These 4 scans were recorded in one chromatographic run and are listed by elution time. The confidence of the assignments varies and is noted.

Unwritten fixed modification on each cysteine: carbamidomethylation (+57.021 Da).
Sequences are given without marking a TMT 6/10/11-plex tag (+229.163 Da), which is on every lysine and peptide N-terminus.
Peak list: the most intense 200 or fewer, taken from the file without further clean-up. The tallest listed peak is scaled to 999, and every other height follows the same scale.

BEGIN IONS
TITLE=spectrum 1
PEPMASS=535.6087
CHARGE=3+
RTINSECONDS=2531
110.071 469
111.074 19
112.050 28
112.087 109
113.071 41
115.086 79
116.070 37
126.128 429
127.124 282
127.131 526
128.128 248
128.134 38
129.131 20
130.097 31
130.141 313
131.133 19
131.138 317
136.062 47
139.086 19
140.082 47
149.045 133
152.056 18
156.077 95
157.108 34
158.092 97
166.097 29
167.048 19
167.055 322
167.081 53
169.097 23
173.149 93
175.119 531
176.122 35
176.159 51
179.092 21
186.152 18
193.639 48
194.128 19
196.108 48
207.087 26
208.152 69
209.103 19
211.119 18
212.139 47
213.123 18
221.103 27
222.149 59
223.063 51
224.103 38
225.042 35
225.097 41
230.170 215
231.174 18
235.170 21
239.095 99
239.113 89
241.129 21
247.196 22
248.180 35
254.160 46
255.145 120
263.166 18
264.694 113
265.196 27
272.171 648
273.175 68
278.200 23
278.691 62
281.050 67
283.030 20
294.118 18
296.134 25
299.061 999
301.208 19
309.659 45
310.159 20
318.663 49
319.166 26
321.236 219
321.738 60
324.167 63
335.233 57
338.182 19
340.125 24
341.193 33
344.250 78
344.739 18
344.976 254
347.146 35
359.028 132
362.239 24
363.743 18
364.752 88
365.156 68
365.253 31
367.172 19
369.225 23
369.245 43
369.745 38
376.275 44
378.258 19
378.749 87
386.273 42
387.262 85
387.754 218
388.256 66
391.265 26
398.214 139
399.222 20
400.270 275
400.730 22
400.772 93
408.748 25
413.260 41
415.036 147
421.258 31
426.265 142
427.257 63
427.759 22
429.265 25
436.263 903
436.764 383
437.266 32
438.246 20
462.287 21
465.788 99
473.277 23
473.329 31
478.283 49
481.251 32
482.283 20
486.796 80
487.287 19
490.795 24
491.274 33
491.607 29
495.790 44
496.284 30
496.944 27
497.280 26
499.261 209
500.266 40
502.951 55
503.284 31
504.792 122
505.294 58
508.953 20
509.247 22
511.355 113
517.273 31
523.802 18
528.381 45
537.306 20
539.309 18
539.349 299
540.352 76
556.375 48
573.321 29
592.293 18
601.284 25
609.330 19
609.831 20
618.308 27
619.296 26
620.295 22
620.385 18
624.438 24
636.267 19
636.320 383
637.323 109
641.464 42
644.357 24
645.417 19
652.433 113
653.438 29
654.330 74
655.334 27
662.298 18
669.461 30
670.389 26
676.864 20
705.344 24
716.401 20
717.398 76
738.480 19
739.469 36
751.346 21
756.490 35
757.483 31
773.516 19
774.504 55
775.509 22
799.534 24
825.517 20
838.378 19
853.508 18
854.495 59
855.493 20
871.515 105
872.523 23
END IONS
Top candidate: RGLLSN[Deamidated]HT[Phospho]GSPR
Certainty: fairly confident, 85%
Labelled peaks:
436.263  b6²⁺
272.171  y2
175.119  y1
127.131  reporter
110.071  imm H
126.128  reporter
436.764  b6²⁺+i
636.320  y6-H3PO4
131.138  reporter
130.141  reporter
539.349  b3-NH3
127.124  reporter
128.128  reporter
230.170  whole tag
499.261  y5-H3PO4
426.265  b2-NH3
398.214  y4-H2O
504.792  b7²⁺
255.145  y2-NH3
652.433  b4-NH3
637.323  y6-H3PO4+i
112.087  imm R-NH3
871.515  b6
158.092  y1-NH3
378.749  b5²⁺
540.352  b3-NH3+i
273.175  y2+i
427.257  b6-H2O²⁺
278.691  b3²⁺
854.495  b6-NH3
222.149  b2²⁺
505.294  b7²⁺+i
335.233  b4²⁺
502.951  precursor-H3PO4³⁺
318.663  y6-H3PO4²⁺
556.375  b3
193.639  b1²⁺
254.160  y2-H2O
528.381  a3
495.790  b7-H2O²⁺
386.273  b1
641.464  a4
500.266  y5-H3PO4+i
128.134  reporter
739.469  b5-NH3
756.490  b5
176.122  y1+i
157.108  y1-H2O
341.193  y3-H2O
437.266  b6²⁺+2i
503.284  precursor-H3PO4³⁺+i
669.461  b4
653.438  b4-NH3+i
319.166  y6-H3PO4²⁺+i
340.125  internal SN[Deamidated]H
872.523  b6+i
427.759  b6-H2O²⁺+i
751.346  y7-H3PO4
855.493  b6-NH3+i
129.131  reporter
738.480  b5-H2O
131.133  reporter
111.074  imm H+i
838.378  y8-H3PO4
231.174  whole tag+i
853.508  b6-H2O

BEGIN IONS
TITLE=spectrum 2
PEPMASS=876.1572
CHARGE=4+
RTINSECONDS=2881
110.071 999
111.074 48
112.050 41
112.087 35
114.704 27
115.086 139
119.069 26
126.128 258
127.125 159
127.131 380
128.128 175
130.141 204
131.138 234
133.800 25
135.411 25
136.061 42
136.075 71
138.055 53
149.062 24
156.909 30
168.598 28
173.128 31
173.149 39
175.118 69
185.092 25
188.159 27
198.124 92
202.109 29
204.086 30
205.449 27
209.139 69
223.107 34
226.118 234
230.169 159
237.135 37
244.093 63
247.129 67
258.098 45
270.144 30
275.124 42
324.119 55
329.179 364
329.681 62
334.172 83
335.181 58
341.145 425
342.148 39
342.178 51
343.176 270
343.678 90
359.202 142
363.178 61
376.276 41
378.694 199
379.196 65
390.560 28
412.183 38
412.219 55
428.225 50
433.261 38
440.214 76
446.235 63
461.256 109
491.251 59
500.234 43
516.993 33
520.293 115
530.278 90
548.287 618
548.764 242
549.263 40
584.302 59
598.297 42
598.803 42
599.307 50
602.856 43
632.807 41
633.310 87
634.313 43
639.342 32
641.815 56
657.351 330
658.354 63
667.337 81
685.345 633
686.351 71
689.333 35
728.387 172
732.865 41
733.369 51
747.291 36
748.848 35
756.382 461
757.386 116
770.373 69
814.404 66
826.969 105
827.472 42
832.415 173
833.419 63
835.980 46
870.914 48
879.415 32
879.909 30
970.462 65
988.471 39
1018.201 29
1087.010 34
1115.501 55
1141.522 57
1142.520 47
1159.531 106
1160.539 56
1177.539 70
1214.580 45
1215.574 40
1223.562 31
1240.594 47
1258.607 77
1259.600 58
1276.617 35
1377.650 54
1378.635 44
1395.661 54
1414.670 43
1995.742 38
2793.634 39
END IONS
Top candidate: SGSSHAPQDVSLSYPQHHVGNSS[Phospho]PTSTSPSR via the M+1 peak
Certainty: leaning, 80%
Alternatives: SGSSHAPQDVSLSYPQHHVGNS[Phospho]SPTSTSPSR via the M+1 peak, doubtful, 10%
Labelled peaks, taking the likeliest candidate:
110.071  imm H
685.345  b5
548.287  b4
756.382  b6
341.145  internal PQD
127.131  reporter
657.351  a5
343.176  b5²⁺
126.128  reporter
548.764  b9²⁺
226.118  internal PQ
131.138  reporter
130.141  reporter
378.694  b6²⁺
128.128  reporter
832.415  y8
728.387  a6
230.169  whole tag
127.125  reporter
359.202  y3
757.386  b6+i
520.293  a4
461.256  b3
1159.531  y12-H3PO4
198.124  internal PQ-CO
530.278  b4-H2O
343.678  b5²⁺+i
633.310  b11-H2O²⁺+i
334.172  b5-H2O²⁺
667.337  b5-H2O
1258.607  y13-H3PO4
440.214  internal PQDV
136.075  imm Y
686.351  b5+i
175.118  y1
209.139  internal HV-CO
247.129  internal HH-CO
814.404  y8-H2O
379.196  b6²⁺+i
833.419  y8+i
446.235  y4
244.093  internal QD
658.354  a5+i
363.178  internal PQH
491.251  b8²⁺
1259.600  y13-H3PO4+i
1160.539  y12-H3PO4+i
641.815  b11²⁺
1395.661  y14-H3PO4
342.178  y3-NH3
733.369  b13-H2O²⁺+i
599.307  internal PQHHV
428.225  y4-H2O
111.074  imm H+i
500.234  internal PQHH
598.297  b10²⁺
275.124  internal HH
598.803  b10²⁺+i
732.865  b13-H2O²⁺
632.807  b11-H2O²⁺
549.263  b9²⁺+i
988.471  y10-H3PO4
342.148  internal PQD+i
433.261  a3
412.183  internal APQD
237.135  internal HV
112.087  imm R-NH3
879.415  y17-H3PO4²⁺
879.909  y17-H3PO4²⁺+i
185.092  internal SP

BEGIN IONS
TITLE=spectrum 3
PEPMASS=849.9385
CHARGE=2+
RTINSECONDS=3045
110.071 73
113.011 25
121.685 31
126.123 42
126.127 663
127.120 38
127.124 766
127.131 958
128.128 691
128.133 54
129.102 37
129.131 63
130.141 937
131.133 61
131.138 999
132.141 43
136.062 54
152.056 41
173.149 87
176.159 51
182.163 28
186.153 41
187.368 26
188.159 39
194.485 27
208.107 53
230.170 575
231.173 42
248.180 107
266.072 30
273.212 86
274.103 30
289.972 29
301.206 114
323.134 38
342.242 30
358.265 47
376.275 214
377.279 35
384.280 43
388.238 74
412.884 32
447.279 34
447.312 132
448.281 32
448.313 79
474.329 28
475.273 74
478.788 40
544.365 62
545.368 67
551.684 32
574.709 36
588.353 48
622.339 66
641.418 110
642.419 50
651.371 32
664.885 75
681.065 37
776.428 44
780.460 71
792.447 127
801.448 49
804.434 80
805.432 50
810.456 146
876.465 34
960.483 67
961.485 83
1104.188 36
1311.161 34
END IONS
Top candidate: ASSLSESS[Phospho]PPKA
Certainty: fairly confident, 85%
Alternatives: ASSLSES[Phospho]SPPKA, doubtful, 10%
Labelled peaks, taking the likeliest candidate:
131.138  reporter
127.131  reporter
130.141  reporter
127.124  reporter
128.128  reporter
126.127  reporter
230.170  whole tag
447.312  y2
301.206  b1
641.418  y4
273.212  a1
804.434  b6
448.313  y2+i
388.238  b2
475.273  b3
960.483  b8-H3PO4
129.131  reporter
544.365  y3
131.133  reporter
128.133  reporter
642.419  y4+i
805.432  b6+i
588.353  b4
132.141  reporter+i
231.173  whole tag+i
126.123  reporter
127.120  reporter
447.279  a3

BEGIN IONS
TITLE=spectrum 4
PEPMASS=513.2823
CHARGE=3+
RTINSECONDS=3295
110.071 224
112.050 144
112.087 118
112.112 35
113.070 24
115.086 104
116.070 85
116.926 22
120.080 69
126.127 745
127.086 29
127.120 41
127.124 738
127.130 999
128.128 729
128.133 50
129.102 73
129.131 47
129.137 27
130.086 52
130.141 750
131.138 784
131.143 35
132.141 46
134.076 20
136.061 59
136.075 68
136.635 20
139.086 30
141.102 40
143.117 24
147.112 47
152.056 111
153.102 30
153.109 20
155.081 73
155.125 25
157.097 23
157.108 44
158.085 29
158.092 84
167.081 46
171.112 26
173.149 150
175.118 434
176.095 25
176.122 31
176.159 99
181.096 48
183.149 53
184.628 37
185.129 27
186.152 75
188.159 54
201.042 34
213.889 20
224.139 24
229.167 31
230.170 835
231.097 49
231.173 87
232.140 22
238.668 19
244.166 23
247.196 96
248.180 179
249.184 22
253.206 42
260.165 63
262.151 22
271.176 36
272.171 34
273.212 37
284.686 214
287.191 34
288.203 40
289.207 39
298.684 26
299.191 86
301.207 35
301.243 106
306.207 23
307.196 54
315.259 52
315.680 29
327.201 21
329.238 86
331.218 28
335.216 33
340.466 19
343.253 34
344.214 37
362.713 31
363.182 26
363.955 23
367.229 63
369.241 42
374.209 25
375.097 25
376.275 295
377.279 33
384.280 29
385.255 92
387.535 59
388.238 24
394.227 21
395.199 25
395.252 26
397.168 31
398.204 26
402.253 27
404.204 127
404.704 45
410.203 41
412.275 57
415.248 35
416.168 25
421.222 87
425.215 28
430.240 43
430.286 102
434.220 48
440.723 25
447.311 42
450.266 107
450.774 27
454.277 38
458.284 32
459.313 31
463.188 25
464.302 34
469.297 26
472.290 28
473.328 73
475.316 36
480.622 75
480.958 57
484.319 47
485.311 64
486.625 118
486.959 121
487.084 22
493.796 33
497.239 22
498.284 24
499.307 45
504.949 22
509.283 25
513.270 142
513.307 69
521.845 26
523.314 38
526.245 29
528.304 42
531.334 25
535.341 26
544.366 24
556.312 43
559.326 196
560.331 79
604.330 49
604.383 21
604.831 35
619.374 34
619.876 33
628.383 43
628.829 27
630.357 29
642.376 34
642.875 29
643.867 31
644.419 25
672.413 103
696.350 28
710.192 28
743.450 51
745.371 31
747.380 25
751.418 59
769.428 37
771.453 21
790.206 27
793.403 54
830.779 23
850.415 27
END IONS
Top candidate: VTELASRS[Phospho]PIR
Certainty: fairly confident, 95%
Alternatives: VTELAS[Phospho]RSPIR, doubtful, 5%
Labelled peaks, taking the likeliest candidate:
127.130  reporter
230.170  whole tag
131.138  reporter
130.141  reporter
126.127  reporter
127.124  reporter
128.128  reporter
175.118  y1
559.326  b3
112.087  imm R-NH3
301.243  a1
672.413  b4
430.286  b2
385.255  y3
231.173  whole tag+i
329.238  b1
158.092  y1-NH3
560.331  b3+i
480.622  precursor-H3PO4³⁺
412.275  b2-H2O
480.958  precursor-H3PO4³⁺+i
743.450  b5
128.133  reporter
129.131  reporter
132.141  reporter+i
157.108  y1-H2O
556.312  y10-H3PO4²⁺
528.304  b8-H3PO4²⁺
127.120  reporter
288.203  y2
454.277  y4-H3PO4
271.176  y2-NH3
131.143  reporter
493.796  b7²⁺
176.122  y1+i
129.137  reporter
531.334  a3
644.419  a4

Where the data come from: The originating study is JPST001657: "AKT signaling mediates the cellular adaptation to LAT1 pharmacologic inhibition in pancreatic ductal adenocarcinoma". Biological source: Homo sapiens. The proteins underwent trypsin digestion. Which instrument? Q Exactive.